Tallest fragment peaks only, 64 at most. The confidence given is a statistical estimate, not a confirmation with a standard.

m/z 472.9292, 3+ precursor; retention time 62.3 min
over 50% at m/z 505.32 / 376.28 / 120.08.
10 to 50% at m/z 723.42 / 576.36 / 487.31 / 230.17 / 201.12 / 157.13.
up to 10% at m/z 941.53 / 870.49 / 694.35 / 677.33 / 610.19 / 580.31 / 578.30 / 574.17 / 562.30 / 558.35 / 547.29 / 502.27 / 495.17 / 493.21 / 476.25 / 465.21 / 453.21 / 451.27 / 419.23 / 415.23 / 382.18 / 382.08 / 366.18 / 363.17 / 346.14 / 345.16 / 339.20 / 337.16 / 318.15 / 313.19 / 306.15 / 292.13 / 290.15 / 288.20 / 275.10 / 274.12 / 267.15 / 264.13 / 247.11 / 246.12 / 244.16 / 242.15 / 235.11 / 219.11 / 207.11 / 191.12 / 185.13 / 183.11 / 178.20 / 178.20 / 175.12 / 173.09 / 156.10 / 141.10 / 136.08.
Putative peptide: ALQYAFFAEK(tmt)
Confidence in the match: secure, 99%
Other possibilities: none in contention
Calculated monoisotopic mass: 1415.7652 Da
Precursor mass error: +0.4 ppm
Matched intensity: 73%
Backbone bonds with an ion: 8 of 9
Source protein: Peroxisomal bifunctional enzyme (Ehhadh, Q9DBM2)
Position in protein: 265-274
Taxon: Mus musculus
Observed mass: 1415.766 Da
Marked peaks:
m/z 120.08: immonium F
m/z 136.08: immonium Y
m/z 157.13: a(2)
m/z 185.13: b(2)
m/z 191.12: internal AF-CO
m/z 207.11: internal YA-CO
m/z 219.11: internal AF
m/z 230.17: cleaved tag
m/z 235.11: internal YA
m/z 242.15: internal LQ
m/z 244.16: y(2)-H2O^2+
m/z 264.13: internal QY-CO
m/z 292.13: internal QY
m/z 313.19: b(3)
m/z 363.17: internal QYA
m/z 366.18: internal AFF
m/z 376.28: y(1)
m/z 382.18: internal YAF
m/z 476.25: b(4)
m/z 487.31: y(2)-H2O
m/z 505.32: y(2)
m/z 547.29: b(5)
m/z 558.35: y(3)-H2O
m/z 576.36: y(3)
m/z 677.33: b(6)-NH3
m/z 694.35: b(6)
m/z 723.42: y(4)
m/z 870.49: y(5)
m/z 941.53: y(6)

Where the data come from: The sample comes from Mus musculus. The sample: run type: fraction series; material: liver; genotype: Hlcs floxed; time: 24 h fasted; tmt mix: eGFP-injected control and iCre-injected Hlcs liver knockout; fraction: 6. The proteins had been digested by trypsin. MS/MS on Orbitrap Fusion Lumos, fragmentation by HCD.